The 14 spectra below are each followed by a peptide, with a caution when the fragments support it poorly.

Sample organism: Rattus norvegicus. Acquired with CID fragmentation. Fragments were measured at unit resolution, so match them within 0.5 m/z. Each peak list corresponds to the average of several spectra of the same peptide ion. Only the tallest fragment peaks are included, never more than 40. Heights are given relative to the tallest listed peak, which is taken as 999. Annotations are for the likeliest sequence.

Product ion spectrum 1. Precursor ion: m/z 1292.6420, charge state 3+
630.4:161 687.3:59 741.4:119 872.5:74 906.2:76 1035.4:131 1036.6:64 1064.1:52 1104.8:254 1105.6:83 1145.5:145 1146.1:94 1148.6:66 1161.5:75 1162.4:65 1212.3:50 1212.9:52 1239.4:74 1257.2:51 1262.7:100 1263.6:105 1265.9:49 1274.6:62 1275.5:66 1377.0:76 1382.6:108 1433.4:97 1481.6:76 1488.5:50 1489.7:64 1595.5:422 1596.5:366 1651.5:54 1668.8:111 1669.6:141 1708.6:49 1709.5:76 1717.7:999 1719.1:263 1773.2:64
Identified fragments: y5 630.4, y7 +LE 872.5, y8 +Y 1035.4, y9 +L 1148.6, y11 +SF 1382.6, y12 +V 1481.6, y15^2 +TLD 906.2, y19^2 1104.8, y20^2 +N 1161.5, y21^2 +T 1212.3, y22^2 +T 1262.7, y25^2 +LDL 1433.4, y28^2 +PVQ 1595.5, y28^3 1064.1, y30^2 +PF 1717.7, y30^3 1145.5, y33^3 +PEE 1263.6, b6 687.3, b11 1239.4, y12^2 or y6-H2O 741.4, y29^2 or b15 1668.8, y8 iso1 1036.6
Top candidate: SPEEPFPVQLDLTTNPQGDTLDVSFLYLEPEEKK, probability 99%
From protein: Fetuin-B (Fetub, Q9QX79)

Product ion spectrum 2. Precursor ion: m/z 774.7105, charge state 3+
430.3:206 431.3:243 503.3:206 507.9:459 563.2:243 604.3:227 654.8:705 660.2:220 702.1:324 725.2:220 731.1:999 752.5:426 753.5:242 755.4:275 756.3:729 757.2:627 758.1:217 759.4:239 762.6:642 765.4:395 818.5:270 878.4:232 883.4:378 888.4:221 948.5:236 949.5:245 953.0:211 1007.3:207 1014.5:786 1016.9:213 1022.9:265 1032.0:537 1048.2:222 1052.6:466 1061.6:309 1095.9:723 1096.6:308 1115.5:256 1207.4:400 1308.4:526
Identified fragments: y5 503.3, y8 +DSL 818.5, y10 +PV 1014.5, y10^2 507.9, y11 +T 1115.5, y20^2 1061.6, b6 660.2, b7 +A 731.1, b8 +F 878.4, b9 +E 1007.3, b11 +EA 1207.4, b11^2 604.3, b12 +T 1308.4, b12^2 654.8, b20^2 1032.0, b21^2 +K 1095.9, y17-H2O^2 888.4, y18-H2O^2 953.0, y19-H2O^2 1016.9, b20-H2O^2 1022.9
Top candidate: SLAQEMAFEEATPVDSLGGEKI, probability 90%

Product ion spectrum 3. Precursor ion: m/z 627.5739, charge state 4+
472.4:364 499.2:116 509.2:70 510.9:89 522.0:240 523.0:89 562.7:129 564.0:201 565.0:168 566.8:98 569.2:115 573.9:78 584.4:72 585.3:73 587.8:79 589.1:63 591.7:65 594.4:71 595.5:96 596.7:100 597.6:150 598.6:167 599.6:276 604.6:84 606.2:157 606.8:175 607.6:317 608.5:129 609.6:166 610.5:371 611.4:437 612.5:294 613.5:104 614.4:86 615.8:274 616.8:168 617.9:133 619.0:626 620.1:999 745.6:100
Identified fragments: no assignments
Top candidate: QAGRPVLATTEALASPGPDGDSAPTK, probability 60%

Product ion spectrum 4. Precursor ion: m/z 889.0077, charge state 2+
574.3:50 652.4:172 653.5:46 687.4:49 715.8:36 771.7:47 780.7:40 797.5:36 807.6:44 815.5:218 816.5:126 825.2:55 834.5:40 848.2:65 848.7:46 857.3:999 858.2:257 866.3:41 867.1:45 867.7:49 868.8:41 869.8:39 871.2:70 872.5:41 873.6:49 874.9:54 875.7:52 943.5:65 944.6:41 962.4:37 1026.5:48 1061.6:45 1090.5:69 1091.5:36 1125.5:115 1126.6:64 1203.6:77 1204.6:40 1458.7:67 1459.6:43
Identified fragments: y6 652.4, y7 +Y 815.5, y8 +K 943.5, y9 +M(+15.99) 1090.5, y10 +L 1203.6, b5 574.3, b6 +L 687.4, b7 +M(+15.99) 834.5, b8 +K 962.4, b9 +Y 1125.5, b12 +PHV 1458.7, y6 iso1 653.5, y7 iso1 816.5, y9 iso1 1091.5, b9 iso1 1126.6, b12 iso1 1459.6
Top candidate: YALLLLM(+15.99)KYPHVTAK, probability 99%
From protein: Cytochrome P450 2C7 (Cyp2c7, P05179)

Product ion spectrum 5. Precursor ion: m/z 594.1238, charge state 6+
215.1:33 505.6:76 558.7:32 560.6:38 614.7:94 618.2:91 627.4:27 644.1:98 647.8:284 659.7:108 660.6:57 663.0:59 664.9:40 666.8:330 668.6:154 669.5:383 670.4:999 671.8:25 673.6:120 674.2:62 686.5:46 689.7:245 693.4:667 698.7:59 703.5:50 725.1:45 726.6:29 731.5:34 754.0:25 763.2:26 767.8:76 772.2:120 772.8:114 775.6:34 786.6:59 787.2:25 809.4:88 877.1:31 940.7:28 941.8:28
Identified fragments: y11^2 668.6, y12^2 +L 725.1, y13^2 +T 775.6, y17^3 673.6, b2 +VD 215.1, b15^2 877.1, b13^2 or y20^3 772.2
Top candidate: VDLFYLHFPDHGTPIEETLQAC(+57.02)HQLHQEGK, probability 60%

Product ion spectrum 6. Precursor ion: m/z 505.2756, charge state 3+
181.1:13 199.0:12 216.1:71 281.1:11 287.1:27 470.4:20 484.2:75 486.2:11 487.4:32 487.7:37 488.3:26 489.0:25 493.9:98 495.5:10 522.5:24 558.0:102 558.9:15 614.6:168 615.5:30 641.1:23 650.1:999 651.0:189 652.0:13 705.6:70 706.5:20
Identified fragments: y8^2 522.5, y9^2 +A 558.0, y10^2 +L 614.6, y11^2 +A 650.1, b2 +SQ 216.1, b3 +A 287.1, y11-H2O^2 641.1
Top candidate: SQALATFLEQLHR, probability 90%

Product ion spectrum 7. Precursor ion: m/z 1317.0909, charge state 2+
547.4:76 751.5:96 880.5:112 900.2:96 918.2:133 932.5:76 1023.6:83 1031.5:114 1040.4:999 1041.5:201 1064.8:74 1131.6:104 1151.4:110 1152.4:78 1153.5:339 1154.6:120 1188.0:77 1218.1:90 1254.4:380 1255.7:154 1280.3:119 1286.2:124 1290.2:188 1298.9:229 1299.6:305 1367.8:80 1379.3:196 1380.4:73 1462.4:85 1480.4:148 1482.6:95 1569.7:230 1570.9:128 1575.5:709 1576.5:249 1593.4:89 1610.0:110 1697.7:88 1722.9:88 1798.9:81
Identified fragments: y5 547.4, y7 +GF 751.5, y8 +E 880.5, y9 +C(+57.02) 1040.4, y10 +L 1153.5, y11 +T 1254.4, y12 +L 1367.8, y13 +D 1482.6, y14 +S 1569.7, y15 +Q 1697.7, y16 +T 1798.9, y16^2 900.2, y20^2 1131.6, y21^2 +L 1188.0, b10 1151.4, b12 +DL 1379.3, b13 +T 1480.4, b14 +L 1593.4, y19-H2O^2 1064.8, b8-H2O 918.2, b13-H2O 1462.4, b14-H2O 1575.5, y9 iso1 1041.5, b10 iso1 1152.4, y10 iso1 1154.6, b12 iso1 1380.4, b14-H2O iso1 1576.5
Top candidate: Q(-17.03)FLDC(+57.02)STTQSDLTLC(+57.02)EGFSEALK, probability 99%

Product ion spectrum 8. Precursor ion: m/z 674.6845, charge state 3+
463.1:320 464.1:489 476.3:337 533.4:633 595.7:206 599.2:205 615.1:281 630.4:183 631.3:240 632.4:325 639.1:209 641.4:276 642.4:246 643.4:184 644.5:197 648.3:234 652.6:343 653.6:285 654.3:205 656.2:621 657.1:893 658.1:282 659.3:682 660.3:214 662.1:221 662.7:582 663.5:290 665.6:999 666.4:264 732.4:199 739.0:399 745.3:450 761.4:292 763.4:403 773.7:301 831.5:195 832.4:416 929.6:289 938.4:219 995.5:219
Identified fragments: y4 476.3, y5 +G 533.4, y6 +V 632.4, y7 +E 761.4, y8 +A 832.4, y9 +Y 995.5, y14^2 739.0, b7 659.3, b13^2 631.3, b15^2 +EV 745.3, b17^2 +GD 831.5, b19^2 +TI 938.4, b7-H2O 641.4, b19-H2O^2 929.6, b7 iso1 660.3
Top candidate: SSNSGLLGPTLYAEVGDTIK, probability 90%

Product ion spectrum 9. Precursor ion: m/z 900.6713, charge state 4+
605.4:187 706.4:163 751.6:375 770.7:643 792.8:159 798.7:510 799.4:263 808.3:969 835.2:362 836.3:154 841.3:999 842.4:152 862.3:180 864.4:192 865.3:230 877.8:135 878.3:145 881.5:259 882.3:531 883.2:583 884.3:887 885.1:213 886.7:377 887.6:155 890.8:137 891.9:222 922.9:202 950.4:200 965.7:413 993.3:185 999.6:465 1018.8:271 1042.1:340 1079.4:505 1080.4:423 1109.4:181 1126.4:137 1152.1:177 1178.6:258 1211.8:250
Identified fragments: y6 605.4, y7 +T 706.4, y8 +E 835.2, y9 +D 950.4, y10 +E 1079.4, y11 +V 1178.6, y25^3 882.3, b19^2 1018.8, b21^2 +TD 1126.4, b22^3 +G 770.7, b23^2 +L 1211.8, b23^3 808.3, b24^3 +V 841.3, b25^3 +E 884.3, b27^3 +DE 965.7, b30^3 +TGA 1042.1, b33^3 +NSE 1152.1, y8 iso1 836.3, y10 iso1 1080.4
Top candidate: Q(-17.03)EGSHLHALAFDGRPGHELTDGLVEDETGANSEK, probability 90%
From protein: Solute carrier family 12 member 3 (Slc12a3, P55018)

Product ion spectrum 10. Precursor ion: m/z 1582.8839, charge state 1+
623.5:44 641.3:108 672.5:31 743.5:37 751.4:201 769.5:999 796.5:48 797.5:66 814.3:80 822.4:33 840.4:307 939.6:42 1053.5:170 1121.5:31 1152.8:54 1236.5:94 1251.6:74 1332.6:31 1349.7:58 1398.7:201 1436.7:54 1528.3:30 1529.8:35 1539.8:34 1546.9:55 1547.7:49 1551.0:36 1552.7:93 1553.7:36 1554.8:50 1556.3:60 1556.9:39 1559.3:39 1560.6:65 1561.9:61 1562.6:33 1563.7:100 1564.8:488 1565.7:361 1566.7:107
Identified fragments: y7 769.5, y8 +A 840.4, y10 +NV 1053.5, y13 +FVV 1398.7, b8 814.3, b12 1236.5, b13 +L 1349.7, b14 +S 1436.7, y7-H2O 751.4, p-H2O 1564.8
Top candidate: SPFVVNVAPPLDLSK, probability 99%
From protein: Filamin-C (Flnc, D3ZHA0)

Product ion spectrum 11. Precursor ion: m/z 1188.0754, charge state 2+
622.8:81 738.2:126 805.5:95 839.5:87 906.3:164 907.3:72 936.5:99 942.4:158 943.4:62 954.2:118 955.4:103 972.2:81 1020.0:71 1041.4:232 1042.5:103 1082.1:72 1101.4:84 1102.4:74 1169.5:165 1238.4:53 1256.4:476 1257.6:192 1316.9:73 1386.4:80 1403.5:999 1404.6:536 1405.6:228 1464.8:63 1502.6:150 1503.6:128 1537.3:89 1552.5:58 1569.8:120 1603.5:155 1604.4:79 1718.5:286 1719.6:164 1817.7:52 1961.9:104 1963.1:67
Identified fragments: y6 738.2, y7 +T 839.5, y8 +C 942.4, y9 +V 1041.4, y10 +Q 1169.5, y11 +S 1256.4, y12 +F 1403.5, y13 +V 1502.6, y14 +T 1603.5, y15 +D 1718.5, y16 +V 1817.7, y18 +GS 1961.9, b10 972.2, y11-H2O 1238.4, y12-NH3 1386.4, b10-H2O 954.2, b11-H2O 1101.4, y8 iso1 943.4, y9 iso1 1042.5, y11 iso1 1257.6, y12 iso1 1404.6, y13 iso1 1503.6, y14 iso1 1604.4, y15 iso1 1719.6, y18 iso1 1963.1
Top candidate: VNAEGSVDTVFSQVCTYLDSLK, probability 99%
From protein: Adenylate kinase isoenzyme 1 (Ak1, P39069)

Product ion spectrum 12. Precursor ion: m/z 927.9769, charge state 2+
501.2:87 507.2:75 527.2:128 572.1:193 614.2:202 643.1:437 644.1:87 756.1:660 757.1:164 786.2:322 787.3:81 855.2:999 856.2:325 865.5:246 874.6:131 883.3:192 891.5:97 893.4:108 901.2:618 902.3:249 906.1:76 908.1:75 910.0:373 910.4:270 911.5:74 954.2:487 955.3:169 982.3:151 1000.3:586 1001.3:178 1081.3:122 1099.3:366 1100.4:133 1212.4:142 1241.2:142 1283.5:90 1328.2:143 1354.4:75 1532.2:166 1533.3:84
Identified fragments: y4 572.1, y5 +A 643.1, y6 +L 756.1, y7 +V 855.2, b8 1000.3, b9 +V 1099.3, b10 +L 1212.4, b11 +A 1283.5, b8-H2O 982.3, b9-H2O 1081.3, y5 iso1 644.1, y6 iso1 757.1, y7 iso1 856.2, b8 iso1 1001.3, b9 iso1 1100.4
Top candidate: SC(+57.02)LNQLFHVLALHM(+15.99)R, probability 90%

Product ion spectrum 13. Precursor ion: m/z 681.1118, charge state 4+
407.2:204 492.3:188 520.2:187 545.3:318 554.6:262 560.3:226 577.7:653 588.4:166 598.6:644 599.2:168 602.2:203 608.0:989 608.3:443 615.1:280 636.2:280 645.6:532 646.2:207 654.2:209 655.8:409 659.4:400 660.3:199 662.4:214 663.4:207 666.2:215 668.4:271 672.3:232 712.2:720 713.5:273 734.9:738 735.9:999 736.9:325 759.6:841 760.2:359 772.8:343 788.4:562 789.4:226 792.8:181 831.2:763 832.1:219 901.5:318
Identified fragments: y6 588.4, y7 +A 659.4, y8 +E 788.4, y9 +L 901.5, y21^3 734.9, y22^3 +I 772.8, b4 407.2, b5 +I 520.2, b16^2 831.2, b16^3 554.6, b18^3 +C(+57.02)L 645.6, b20^3 +EA 712.2, b21^3 +A 735.9, b22^3 +A 759.6, y7 iso1 660.3, y8 iso1 789.4
Top candidate: Q(-17.03)GTHITVVAHSRPVGHC(+57.02)LEAAAVLSK, probability 90%
From protein: Pyruvate dehydrogenase E1 component subunit beta, mitochondrial (Pdhb, P49432)

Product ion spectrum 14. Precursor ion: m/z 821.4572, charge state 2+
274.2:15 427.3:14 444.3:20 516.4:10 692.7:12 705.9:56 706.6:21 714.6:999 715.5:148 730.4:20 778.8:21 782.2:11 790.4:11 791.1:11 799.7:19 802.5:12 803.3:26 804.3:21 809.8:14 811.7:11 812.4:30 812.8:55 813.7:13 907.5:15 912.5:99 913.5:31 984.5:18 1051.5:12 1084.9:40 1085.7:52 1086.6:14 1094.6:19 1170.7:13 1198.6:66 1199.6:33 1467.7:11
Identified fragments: y4 444.3, y9 912.5, y13^2 714.6, b6 730.4, b10 1085.7, p-H2O^2 812.4, b10 iso1 1086.6
Top candidate: VDLVFRPNSGLPATR, probability 90%
From protein: Alpha-2-macroglobulin (A2m, P06238)